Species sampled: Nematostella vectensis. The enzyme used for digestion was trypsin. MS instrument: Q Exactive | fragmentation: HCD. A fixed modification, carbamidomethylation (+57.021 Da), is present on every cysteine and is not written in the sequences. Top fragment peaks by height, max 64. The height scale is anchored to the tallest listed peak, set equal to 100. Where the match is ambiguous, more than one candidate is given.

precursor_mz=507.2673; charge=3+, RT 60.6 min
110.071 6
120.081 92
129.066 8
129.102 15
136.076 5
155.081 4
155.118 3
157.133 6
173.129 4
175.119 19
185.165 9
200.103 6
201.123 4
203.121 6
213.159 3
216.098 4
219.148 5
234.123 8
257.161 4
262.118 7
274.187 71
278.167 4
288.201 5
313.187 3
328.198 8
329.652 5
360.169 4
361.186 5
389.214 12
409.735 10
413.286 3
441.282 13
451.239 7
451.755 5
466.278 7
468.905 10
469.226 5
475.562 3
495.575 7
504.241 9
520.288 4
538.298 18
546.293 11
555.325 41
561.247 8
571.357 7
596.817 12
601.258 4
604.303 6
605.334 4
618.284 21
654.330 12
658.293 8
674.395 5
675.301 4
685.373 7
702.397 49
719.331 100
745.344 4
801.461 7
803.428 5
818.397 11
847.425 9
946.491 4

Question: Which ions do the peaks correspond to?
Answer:
mz,ion
175.12,y1
274.19,y2
389.21,y3
504.24,y4
618.28,y5
719.33,y6
360.17,y6^2
818.40,y7
257.16,b3
328.20,b4
441.28,b5
555.33,b6
278.17,b6^2
702.40,b7
801.46,b8
451.76,b9^2
601.26,y5-NH3
120.08,b3-H2O^2
538.30,b6-NH3
685.37,b7-NH3
413.29,a5
674.40,a7
129.07,internal-GA
173.13,internal-VT-CO
200.10,internal-GAA
201.12,internal-VT
216.10,internal-TN
234.12,internal-NF-CO
262.12,internal-NF
313.19,internal-GAAI
361.19,internal-NFV

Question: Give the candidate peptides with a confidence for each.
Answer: {"KGAAINFVTNDDVR": "99%"}

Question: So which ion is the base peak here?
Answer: For m/z 719.331, the assignment is y6: the last 6 residues (TNDDVR), charge 1+.

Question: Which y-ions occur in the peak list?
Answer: y1, y2, y3, y4, y5, y6 and y7.

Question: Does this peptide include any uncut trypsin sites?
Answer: 1, C-terminal to K1.